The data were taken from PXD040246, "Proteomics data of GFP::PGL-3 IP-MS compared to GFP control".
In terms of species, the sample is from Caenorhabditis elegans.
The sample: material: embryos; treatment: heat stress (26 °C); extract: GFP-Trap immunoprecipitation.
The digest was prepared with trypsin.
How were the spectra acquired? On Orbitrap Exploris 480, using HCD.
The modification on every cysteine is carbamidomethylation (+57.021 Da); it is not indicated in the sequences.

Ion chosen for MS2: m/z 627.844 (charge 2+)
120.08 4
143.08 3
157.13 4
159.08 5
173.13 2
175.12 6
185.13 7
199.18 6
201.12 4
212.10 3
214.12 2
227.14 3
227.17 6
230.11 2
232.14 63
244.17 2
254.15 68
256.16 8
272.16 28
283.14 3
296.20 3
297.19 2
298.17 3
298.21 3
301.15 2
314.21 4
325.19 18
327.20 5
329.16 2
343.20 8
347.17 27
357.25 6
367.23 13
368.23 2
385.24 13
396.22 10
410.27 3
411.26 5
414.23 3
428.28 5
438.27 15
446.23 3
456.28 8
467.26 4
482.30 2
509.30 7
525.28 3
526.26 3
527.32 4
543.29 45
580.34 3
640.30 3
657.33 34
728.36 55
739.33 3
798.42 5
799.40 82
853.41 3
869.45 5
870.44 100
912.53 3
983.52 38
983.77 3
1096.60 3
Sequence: ASILAAANPVN[+0.9840]GR
Certainty: 0.99
Other contenders: none
Chemical formula: C53H91N17O18; Monoisotopic mass: 1253.6728 Da; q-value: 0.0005; Protein: DNA replication licensing factor mcm-6 (mcm-6, P34647); Measured neutral mass: 1253.673 Da; Residues whose order the peaks leave open: A1-S2
Identified fragments:
175.12,y1+
232.14,y2+
347.17,y3+
446.23,y4+
543.29,y5+
657.33,y6+
728.36,y7+
799.40,y8+
870.44,y9+
983.52,y10+
1096.60,y11+
159.08,b2+
272.16,b3+
385.24,b4+
456.28,b5+
527.32,b6+
329.16,y3-H2O+
526.26,y5-NH3+
640.30,y6-NH3+
853.41,y9-NH3+
254.15,b3-H2O+
367.23,b4-H2O+
438.27,b5-H2O+
509.30,b6-H2O+
580.34,b7-H2O+
244.17,a3+
357.25,a4+
428.28,a5+
143.08,int. AA
157.13,int. LA-CO
173.13,int. SI-CO
185.13,int. LA
199.18,int. IL-CO
201.12,int. SI
212.10,int. NP
214.12,int. AAA
227.17,int. IL
256.16,int. LAA
283.14,int. ANP
296.20,int. SIL-H2O
298.21,int. ILA
314.21,int. SIL
327.20,int. LAAA